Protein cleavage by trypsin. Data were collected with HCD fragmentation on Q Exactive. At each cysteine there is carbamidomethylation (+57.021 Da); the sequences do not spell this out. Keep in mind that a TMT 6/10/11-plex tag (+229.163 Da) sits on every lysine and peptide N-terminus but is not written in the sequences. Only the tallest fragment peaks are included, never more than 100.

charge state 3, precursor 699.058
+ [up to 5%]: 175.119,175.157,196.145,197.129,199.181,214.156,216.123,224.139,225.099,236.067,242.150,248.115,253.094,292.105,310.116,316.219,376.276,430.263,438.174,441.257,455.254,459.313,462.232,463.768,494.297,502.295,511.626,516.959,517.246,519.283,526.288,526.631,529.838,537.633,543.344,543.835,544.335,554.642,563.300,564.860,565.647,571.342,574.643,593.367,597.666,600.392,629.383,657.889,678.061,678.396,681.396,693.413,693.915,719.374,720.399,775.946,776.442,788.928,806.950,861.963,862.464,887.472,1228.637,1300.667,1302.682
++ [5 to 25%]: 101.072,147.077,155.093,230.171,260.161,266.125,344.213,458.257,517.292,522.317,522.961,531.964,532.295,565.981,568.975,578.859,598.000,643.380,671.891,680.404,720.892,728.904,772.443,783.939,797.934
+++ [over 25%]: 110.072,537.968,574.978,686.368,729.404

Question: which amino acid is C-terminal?
Glutamine, i.e. Q.

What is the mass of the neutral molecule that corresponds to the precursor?
By the relation M = (m/z − 1.00728) × 3, M is 2094.152 Da.

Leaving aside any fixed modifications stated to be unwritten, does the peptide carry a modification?
No modifications to list.

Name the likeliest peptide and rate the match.
NNIDKLEGDHQLIQ
Reliability: 0.99
Alternative assignments: n/a

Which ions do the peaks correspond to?
  729.404 b9^2
  110.072 immonium H
  686.368 b4
  147.077 y1
  522.317 b5^2
  230.171 tag ion
  643.380 b7^2
  797.934 b10^2
  101.072 immonium Q
  671.891 b8^2
  578.859 b6^2
  458.257 b2
  266.125 int. HQ
  260.161 y2
  344.213 b1
  720.892 b9-NH3^2
  788.928 b10-H2O^2
  720.399 b9-H2O^2
  862.464 b11^2 13C
  242.150 y2-H2O
  861.963 b11^2
  571.342 b3
  438.174 int. GDHQ
  225.099 int. DH-CO
  543.344 a3
  600.392 int. KLE
  430.263 a2
  316.219 a1
  253.094 int. DH
  310.116 int. GDH

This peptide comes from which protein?
Alpha-actinin-2 (Actn2, Q9JI91), residues 690 to 703.